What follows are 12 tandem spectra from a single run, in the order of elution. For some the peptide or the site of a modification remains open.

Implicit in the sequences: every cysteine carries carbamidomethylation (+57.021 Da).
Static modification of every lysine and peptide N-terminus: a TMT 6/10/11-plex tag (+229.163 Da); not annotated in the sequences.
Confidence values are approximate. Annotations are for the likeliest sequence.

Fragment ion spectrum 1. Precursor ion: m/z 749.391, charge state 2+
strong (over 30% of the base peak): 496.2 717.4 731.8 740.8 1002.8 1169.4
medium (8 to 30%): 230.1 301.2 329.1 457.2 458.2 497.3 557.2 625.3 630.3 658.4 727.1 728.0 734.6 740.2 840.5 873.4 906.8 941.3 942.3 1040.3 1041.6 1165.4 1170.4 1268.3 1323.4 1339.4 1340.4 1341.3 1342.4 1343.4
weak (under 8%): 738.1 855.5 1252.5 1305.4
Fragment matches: 496.2 y4+, 625.3 y5+ +E, 941.3 y8+ +TSQ, 1040.3 y9+ +V, 1169.4 y10+ +Q[+0.9840], 329.1 b1+ +V, 458.2 b2+ +Q[+0.9840], 557.2 b3+ +V, 658.4 b4+ +T, 873.4 b6+ +SQ, 1165.4 b8+ +EY, 1252.5 b9+ +S, 855.5 b6-H2O+, 1305.4 b10-H2O+, 301.2 a1+, 630.3 a4+, 740.8 parent-H2O++, 497.3 y4+ isotope, 1170.4 y10+ isotope
Suggested sequence: VQ[+0.9840]VTSQEYSAR (secure, 98%)
Molecular formula: C61[13C]4H105N16[15N]O23 | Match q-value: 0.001

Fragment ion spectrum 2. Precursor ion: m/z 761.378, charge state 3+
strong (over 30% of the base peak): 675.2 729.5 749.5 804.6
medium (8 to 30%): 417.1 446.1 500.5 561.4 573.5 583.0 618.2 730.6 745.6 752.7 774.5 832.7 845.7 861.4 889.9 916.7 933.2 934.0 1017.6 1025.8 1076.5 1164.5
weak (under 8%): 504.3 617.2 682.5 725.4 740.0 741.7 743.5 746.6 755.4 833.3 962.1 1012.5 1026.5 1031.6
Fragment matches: 417.1 y5+, 504.3 y6+ +S, 618.2 y8+ +GG, 675.2 y9+ +G, 1031.6 y12+ +EQV, 845.7 b7+, 916.7 b8+ +A, 1017.6 b9+ +T, 1164.5 b10+ +F, 583.0 b10++, 804.6 b14++, 833.3 b15++ +G, 889.9 b17++ +GG, 962.1 b19++ +SG, 561.4 b3+ or y7+, 774.5 y10+ or b6+, 861.4 y20++ or b16++
Suggested sequence: Q[+0.9840]TTAAAAATFSEQVGGGSGGAGR (probable, 95%)
Molecular formula: C91[13C]4H153N28[15N]O36 | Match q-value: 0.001

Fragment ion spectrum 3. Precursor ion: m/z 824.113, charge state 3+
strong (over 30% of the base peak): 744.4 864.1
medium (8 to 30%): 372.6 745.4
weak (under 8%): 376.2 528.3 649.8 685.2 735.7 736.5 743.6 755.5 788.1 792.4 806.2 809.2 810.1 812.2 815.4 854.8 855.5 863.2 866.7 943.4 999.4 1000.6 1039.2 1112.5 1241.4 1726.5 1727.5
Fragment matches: 376.2 y1+ +K, 744.4 y5+, 372.6 y5++, 815.4 y6+ +A, 1000.6 y8+ +GQ, 528.3 b3+ +VAQ, 999.4 b8+, 1112.5 b9+ +L, 735.7 b13++, 864.1 b16++ +GQA, 755.5 b14-H2O++, 854.8 b16-H2O++, 745.4 y5+ isotope
Suggested sequence: VAQPDSTALEGATGQAPPSSK (probable, 90%)
Molecular formula: C100[13C]8H178N26[15N]2O37 | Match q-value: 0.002 | Protein's organism: Mus musculus

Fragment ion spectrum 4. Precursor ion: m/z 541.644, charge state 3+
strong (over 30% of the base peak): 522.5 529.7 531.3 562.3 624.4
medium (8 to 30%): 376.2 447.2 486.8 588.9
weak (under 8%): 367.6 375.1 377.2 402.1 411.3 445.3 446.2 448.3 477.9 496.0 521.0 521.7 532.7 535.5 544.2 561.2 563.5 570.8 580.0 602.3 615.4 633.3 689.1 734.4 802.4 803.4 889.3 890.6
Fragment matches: 376.2 y1+ +K, 447.2 y2+ +A, 562.3 y3+ +D, 602.3 b3+ +QLM, 802.4 b5+ +SL, 889.3 b6+ +S, 445.3 b6++, 531.3 b8++ +TA, 588.9 b9++ +D, 624.4 b10++ +A, 486.8 b7-H2O++, 522.5 b8-H2O++, 377.2 y1+ isotope, 448.3 y2+ isotope, 803.4 b5+ isotope
Suggested sequence: QLMSLSTADAK (secure, 99%)
Molecular formula: C64[13C]8H125N15[15N]2O22S | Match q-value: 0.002

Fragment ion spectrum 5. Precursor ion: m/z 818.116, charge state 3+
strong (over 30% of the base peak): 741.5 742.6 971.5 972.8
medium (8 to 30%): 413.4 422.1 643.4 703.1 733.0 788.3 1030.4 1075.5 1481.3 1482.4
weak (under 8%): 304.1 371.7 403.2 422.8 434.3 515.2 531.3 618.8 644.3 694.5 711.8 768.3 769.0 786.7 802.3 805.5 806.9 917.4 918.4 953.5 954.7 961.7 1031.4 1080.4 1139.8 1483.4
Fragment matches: 304.1 y2+ +ER, 403.2 y3+ +V, 531.3 y4+ +Q, 788.3 y6+ +QE, 917.4 y7+ +E, 1030.4 y8+ +L, 741.5 y13++, 805.5 y14++ +Q, 515.2 b3+ +TAI, 643.4 b4+ +Q, 371.7 b5++ +V, 971.5 b7+ +TQ, 618.8 b10++ +PPA, 961.7 b16++, 1075.5 b18++ +QV, 1139.8 b19++ +E, 953.5 b7-H2O+, 703.1 b12-H2O++, 954.7 b7-H2O+ isotope, 1031.4 y8+ isotope
Suggested sequence: TAIQVTQPPASVLEQEQVER (secure, 99%)
Molecular formula: C103[13C]4H179N28[15N]O36 | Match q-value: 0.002 | Protein's organism: Mus musculus

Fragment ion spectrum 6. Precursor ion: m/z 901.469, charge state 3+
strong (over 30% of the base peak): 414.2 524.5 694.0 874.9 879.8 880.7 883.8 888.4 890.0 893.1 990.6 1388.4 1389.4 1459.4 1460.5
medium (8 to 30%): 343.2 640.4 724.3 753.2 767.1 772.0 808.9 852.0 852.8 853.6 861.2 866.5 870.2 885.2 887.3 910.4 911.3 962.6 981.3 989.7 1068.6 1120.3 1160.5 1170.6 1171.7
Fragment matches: 724.3 y4+, 853.6 y5+ +E, 910.4 y6+ +G, 981.3 y7+ +A, 1068.6 y8+ +S, 885.2 y14++, 524.5 b5++, 1160.5 b6+ +L, 767.1 b9++ +PQF, 861.2 b11++ +TS, 989.7 b14++ +AGE, 852.0 b11-H2O++, 887.3 b12-H2O++
Suggested sequence: DKDDDLPQFTSAGESFNK as its M+1 isotope (favoured, 65%); else DKDDDLPQ[+0.9840]FTSAGESFNK (outside chance, 20%)
The extra dalton could be deamidation or an isotope peak.
Protein's organism: Mus musculus

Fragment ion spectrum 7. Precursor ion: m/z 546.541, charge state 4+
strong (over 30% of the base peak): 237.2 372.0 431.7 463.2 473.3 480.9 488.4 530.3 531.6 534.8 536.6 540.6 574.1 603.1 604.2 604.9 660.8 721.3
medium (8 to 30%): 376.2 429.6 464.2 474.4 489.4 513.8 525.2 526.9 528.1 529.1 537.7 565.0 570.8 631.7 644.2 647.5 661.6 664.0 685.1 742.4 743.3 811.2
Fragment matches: 376.2 y1+ +K, 473.3 y2+ +P, 237.2 y2++, 480.9 y7++, 660.8 y10++ +ISC, 531.6 b7++, 721.3 b10++ +CFA, 742.4 y5+ or y11++
Suggested sequence: QINNYISCFAPGDPK as its M+1 isotope (probable, 85%)
Molecular formula: C92[13C]8H154N22[15N]2O28S | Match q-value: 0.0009

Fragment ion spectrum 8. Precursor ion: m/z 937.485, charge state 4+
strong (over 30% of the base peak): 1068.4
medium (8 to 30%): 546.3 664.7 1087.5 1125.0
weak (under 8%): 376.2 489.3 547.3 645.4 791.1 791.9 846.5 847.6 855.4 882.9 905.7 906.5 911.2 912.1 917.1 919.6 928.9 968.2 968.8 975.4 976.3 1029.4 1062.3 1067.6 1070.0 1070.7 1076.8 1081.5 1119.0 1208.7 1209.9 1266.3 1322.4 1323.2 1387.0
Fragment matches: 376.2 y1+ +K, 489.3 y2+ +L, 546.3 y3+ +G, 645.4 y4+ +V, 846.5 y6+ +SN, 664.7 b10++, 791.1 b13++ +PGV, 1125.0 y18-NH3++, 547.3 y3+ isotope
Suggested sequence: FEGEPATHTQPGVQLQSNTYDLQESNVGLK as its M+1 isotope (uncertain, 60%); else FEGEPATHTQ[+0.9840]PGVQLQSNTYDLQESNVGLK (outside chance, 10%); else FEGEPATHTQPGVQ[+0.9840]LQSNTYDLQESNVGLK (outside chance, 5%)

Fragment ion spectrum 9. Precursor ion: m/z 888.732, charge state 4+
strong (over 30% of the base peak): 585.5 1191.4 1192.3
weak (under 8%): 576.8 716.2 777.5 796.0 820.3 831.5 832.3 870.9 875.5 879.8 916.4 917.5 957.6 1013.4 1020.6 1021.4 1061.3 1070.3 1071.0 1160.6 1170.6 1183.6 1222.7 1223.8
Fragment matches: 916.4 y5+, 1070.3 y26+++, 1191.4 b20++, 917.5 y5+ isotope
Suggested sequence: IPEQSVLLLHACAHNPTGVDPRPEQWK as its M+1 isotope (probable, 85%)
Molecular formula: C153[13C]8H254N42[15N]2O44S

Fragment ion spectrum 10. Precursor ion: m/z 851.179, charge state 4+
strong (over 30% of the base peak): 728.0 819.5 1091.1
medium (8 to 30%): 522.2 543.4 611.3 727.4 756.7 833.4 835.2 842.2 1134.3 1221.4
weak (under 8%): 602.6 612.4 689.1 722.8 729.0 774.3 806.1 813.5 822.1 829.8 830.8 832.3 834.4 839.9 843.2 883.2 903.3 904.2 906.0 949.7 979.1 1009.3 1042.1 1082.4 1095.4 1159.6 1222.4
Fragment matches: 906.0 y11++, 949.7 y12++ +S, 1042.1 y14++ +GQ, 1091.1 y15++ +P, 727.4 y15+++, 756.7 y16+++ +S, 833.4 y18+++ +CA, 903.3 b5+, 1221.4 b8+ +CAS, 611.3 b8++, 1134.3 b7+ or y16++, 1222.4 b8+ isotope
Suggested sequence: YYAEM[+15.9949]CASPGQSDTTFLEEELKK as its M+1 isotope (probable, 90%)
Molecular formula: C141[13C]12H237N30[15N]3O49S2 | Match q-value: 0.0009 | Protein's organism: Mus musculus

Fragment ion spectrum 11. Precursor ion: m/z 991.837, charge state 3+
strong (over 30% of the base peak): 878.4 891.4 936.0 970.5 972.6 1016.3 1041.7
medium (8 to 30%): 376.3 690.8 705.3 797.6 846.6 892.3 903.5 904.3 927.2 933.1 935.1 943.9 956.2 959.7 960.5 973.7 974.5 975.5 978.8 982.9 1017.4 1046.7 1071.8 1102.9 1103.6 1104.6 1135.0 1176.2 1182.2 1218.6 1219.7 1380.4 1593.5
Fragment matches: 376.3 y1+ +K, 705.3 y4+ +TVE, 891.4 y6+ +GE, 1103.6 y8+ +IV, 1218.6 y9+ +D, 797.6 y12++ +PYD, 1380.4 b10+, 690.8 b10++, 878.4 b13++ +PYD, 936.0 b14++ +D, 1041.7 b16++ +IV, 1135.0 b18++ +GE, 972.6 y7-H2O+, 892.3 y6+ isotope, 973.7 y7-H2O+ isotope, 1104.6 y8+ isotope, 1219.7 y9+ isotope
Suggested sequence: R[+0.9840]DFM[+15.9949]AALEAEPYDDIVGETVEK (outside chance, 15%); else RDFM[+15.9949]AALEAEPYDDIVGETVEK as its M+1 isotope (outside chance, 10%)
The extra dalton could be deamidation or an isotope peak.

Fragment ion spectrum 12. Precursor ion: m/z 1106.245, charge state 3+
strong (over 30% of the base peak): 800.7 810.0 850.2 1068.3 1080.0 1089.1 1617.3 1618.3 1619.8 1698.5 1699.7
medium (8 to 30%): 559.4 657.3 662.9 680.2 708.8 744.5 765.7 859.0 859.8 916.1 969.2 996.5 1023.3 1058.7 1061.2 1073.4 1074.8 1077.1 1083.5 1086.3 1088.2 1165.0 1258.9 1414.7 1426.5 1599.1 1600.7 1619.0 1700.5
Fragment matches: 657.3 y4+, 859.0 y14++, 744.5 b5+, 559.4 b9++, 800.7 b14++, 850.2 b15++ +V, 1086.3 b19++, 1414.7 b26++, 1600.7 y13-NH3+
Suggested sequence: QVSVTNDGSQLGALVPSECGDLSDPALK as its M+1 isotope (uncertain, 55%)

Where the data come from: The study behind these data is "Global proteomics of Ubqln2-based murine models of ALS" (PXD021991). The study's record names Homo sapiens and Mus musculus. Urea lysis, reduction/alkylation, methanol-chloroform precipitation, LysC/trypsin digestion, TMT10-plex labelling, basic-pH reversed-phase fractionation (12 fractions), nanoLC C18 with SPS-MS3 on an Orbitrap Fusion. Conditions of this sample: material: hippocampus; tmt channels: Ubqln2 knockout and wild type littermates mixed; method: TMT10-plex SPS-MS3, Orbitrap Fusion; fraction: 1. Protease: trypsin. Note that fragmentation was by CID. Fragment tolerance: 0.5 m/z.